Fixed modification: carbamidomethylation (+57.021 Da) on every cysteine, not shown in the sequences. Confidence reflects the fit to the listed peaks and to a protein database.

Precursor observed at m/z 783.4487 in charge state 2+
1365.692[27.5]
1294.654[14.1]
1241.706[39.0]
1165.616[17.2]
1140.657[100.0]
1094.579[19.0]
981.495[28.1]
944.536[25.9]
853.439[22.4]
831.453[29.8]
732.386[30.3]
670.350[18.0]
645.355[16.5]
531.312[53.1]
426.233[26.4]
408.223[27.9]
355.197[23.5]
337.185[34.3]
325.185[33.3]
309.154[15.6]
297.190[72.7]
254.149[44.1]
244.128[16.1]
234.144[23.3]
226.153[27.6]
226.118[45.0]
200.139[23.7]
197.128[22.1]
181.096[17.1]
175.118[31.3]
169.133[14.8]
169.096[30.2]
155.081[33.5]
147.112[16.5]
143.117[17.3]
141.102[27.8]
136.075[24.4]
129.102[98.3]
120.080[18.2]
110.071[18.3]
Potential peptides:
#1 APGVTPVIVSNPTVSK: very strong
PTMs: none; Molecular formula: C70H120N18O22; Theoretical neutral mass: 1564.8825 Da; Intensity explained: 68%; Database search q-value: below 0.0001; Organism: Phaeodactylum tricornutum; Precursor neutral mass: 1564.883 Da
Matched peaks: 129.102 -> y1-H2O, 141.102 -> a2, 147.112 -> y1, 155.081 -> internal PG, 169.096 -> b2, 169.133 -> internal PV-CO, 197.128 -> internal PV, 226.118 -> b3, 234.144 -> y2, 254.149 -> internal PGV, 297.190 -> a4, 325.185 -> b4, 355.197 -> internal PGVT, 408.223 -> b5-H2O, 426.233 -> b5, 531.312 -> y5, 645.355 -> y6, 732.386 -> y7, 831.453 -> y8, 944.536 -> y9, 1140.657 -> y11, 1241.706 -> y12

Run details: The sample derives from Phaeodactylum tricornutum. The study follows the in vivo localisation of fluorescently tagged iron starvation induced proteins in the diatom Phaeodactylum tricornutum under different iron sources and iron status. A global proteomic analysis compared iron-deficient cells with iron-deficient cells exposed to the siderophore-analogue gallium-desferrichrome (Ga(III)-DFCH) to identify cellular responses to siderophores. Experimental condition: material: cells. The digesting enzyme was trypsin. The instrument in this experiment was Q Exactive Plus.